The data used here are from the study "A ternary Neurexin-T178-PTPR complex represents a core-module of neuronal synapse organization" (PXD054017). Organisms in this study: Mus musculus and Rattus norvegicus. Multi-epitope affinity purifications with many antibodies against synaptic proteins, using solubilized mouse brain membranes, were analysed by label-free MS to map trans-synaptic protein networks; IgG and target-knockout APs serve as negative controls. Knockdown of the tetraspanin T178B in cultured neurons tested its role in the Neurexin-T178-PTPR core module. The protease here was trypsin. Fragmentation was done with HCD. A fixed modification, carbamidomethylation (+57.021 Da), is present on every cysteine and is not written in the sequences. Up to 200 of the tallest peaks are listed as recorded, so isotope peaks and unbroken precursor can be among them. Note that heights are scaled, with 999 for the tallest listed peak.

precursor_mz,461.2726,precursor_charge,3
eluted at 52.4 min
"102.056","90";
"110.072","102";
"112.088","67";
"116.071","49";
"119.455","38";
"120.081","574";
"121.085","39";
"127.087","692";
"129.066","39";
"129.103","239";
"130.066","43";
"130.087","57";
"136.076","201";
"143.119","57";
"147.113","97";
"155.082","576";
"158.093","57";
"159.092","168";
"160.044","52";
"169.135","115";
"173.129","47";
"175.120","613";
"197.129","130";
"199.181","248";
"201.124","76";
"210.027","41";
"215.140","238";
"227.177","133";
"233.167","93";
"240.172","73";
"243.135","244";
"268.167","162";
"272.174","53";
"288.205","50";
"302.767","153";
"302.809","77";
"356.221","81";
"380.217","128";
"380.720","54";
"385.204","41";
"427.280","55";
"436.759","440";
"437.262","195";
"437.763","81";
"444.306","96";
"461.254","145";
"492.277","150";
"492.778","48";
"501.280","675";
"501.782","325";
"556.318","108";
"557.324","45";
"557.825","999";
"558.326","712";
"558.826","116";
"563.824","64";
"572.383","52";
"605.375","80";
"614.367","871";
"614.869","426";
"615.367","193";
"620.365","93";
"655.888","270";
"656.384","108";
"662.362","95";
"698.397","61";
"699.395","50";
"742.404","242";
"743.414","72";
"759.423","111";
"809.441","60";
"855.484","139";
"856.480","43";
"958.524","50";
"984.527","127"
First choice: T[Dehydrated]ALLELWELRR - highly likely
Modified residues: dehydration on T1
Formula: C64H104N18O16
Calculated mass: 1380.7878 Da
Precursor error: +5.9 ppm
Cleavages seen: 7 of 10
Protein: Spectrin alpha chain, non-erythrocytic 1 (Sptan1, P16546)
Position in protein: 450-460
Protein's organism: Mus musculus
Measured neutral mass: 1380.796 Da
Order not fixed by the main ion series: T1-A2, W7-E8, L9-R10
Identified fragments:
175.120	y1
444.306	y3
759.423	y5
380.217	y5++
436.759	y6++
501.280	y7++
557.825	y8++
614.367	y9++
155.082	b2
268.167	b3
158.093	y1-NH3
427.280	y3-NH3
556.318	y4-NH3
742.404	y5-NH3
855.484	y6-NH3
984.527	y7-NH3
492.277	b5-H2O
605.375	b6-H2O
127.087	a2
240.172	a3
199.181	internal LL-CO
215.140	internal LE-CO
227.177	internal LL
243.135	internal LE
356.221	internal LLE
102.056	immonium E
112.088	immonium R-NH3
159.092	immonium W
380.720	y5++ iso1
437.262	y6++ iso1
437.763	y6++ iso2
501.782	y7++ iso1
557.324	y4-NH3 iso1
558.326	y8++ iso1
558.826	y8++ iso2
614.869	y9++ iso1
615.367	y9++ iso2
743.414	y5-NH3 iso1